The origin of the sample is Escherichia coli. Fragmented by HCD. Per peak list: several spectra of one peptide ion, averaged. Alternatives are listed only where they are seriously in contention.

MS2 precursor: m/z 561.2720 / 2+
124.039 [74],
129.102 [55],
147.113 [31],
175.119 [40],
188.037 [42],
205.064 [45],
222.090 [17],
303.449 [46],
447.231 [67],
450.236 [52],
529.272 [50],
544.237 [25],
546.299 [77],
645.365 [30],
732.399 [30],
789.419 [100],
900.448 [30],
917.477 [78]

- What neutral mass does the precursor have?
  1120.529 Da. Working: subtract the proton mass 1.00728 from the m/z, then multiply by 2.

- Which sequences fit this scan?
  GM[Oxidation]QGSVVANSR
Estimated confidence: 0.99

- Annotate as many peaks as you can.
  175.119: y1
205.064: b2
447.231: y4
450.236: y9-H2O(2+)
529.272: y5-NH3
546.299: y5
645.365: y6
732.399: y7
789.419: y8
900.448: y9-NH3
917.477: y9

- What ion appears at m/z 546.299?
  m/z: 546.299 | Ion: y5 | Description: the last 5 residues (VANSR), charge 1+

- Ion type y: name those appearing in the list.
  y1, y4, y5, y6, y7, y8 and y9.

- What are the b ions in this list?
  b2.

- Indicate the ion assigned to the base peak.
  For m/z 789.419, the assignment is y8: the last 8 residues (GSVVANSR), charge 1+.